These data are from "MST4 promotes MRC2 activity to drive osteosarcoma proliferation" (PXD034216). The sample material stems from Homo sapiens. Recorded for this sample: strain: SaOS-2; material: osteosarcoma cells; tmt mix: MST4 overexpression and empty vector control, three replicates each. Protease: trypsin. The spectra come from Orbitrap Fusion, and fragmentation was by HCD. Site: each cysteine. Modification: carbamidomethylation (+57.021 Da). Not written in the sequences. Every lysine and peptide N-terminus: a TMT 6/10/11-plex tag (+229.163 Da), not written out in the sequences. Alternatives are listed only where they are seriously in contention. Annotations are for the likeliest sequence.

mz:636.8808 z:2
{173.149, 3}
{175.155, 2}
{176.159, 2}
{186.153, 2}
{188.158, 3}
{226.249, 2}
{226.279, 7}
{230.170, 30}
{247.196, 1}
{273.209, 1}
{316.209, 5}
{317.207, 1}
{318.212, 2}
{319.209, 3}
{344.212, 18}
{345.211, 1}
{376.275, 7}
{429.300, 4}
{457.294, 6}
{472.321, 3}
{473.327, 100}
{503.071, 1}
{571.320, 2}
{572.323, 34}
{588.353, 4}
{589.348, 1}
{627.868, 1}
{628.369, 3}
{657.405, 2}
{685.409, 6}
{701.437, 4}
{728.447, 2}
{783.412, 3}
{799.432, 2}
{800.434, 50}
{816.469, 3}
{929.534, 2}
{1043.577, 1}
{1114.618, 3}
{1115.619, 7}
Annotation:
- 376.28: y1+
- 473.33: y2+
- 588.35: y3+
- 701.44: y4+
- 816.47: y5+
- 344.21: b1+
- 457.29: b2+
- 572.32: b3+
- 685.41: b4+
- 800.43: b5+
- 799.43: y5-NH3+
- 783.41: b5-NH3+
- 429.30: a2+
- 628.37: parent-NH3++
- 230.17: intact tag
Rank 1: NLDIDPK - 99%
Formula: C51[13C]8H99N11[15N]2O17; Theoretical neutral mass: 1271.7491 Da; Precursor mass error: -1.6 ppm; Cleavages seen: 6 of 6; Organism: Homo sapiens; Precursor neutral mass: 1271.747 Da; Stretches of unproven order: none